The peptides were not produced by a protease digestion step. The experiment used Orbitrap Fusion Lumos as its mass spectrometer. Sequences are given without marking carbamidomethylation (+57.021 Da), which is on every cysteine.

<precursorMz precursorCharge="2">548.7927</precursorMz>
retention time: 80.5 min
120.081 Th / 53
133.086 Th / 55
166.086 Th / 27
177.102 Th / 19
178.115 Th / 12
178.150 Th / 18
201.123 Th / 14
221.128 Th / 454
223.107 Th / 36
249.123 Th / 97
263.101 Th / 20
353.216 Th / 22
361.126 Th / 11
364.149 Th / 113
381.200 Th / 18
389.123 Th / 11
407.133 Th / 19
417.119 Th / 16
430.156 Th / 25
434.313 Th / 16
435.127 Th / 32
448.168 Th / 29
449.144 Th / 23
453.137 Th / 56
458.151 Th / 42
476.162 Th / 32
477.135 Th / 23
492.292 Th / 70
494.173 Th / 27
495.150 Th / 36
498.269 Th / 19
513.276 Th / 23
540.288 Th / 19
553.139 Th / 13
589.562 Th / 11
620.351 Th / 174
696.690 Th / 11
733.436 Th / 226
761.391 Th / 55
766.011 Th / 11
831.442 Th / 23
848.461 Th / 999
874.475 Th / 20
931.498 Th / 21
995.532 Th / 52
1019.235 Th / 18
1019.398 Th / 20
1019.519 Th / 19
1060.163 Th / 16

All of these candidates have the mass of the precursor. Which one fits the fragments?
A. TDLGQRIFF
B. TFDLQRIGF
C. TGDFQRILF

TFDLQRIGF (B).

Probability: 99%
Explained peaks:
166.086 → y1 +F
223.107 → y2 +G
492.292 → y4 +RI
620.351 → y5 +Q
733.436 → y6 +L
848.461 → y7 +D
995.532 → y8 +F
498.269 → y8++
249.123 → b2 +TF
364.149 → b3 +D
761.391 → b6 +LQR
381.200 → b6++
874.475 → b7 +I
931.498 → b8 +G
831.442 → y7-NH3
221.128 → a2
263.101 → internal FD
513.276 → internal DLQR
120.081 → immonium F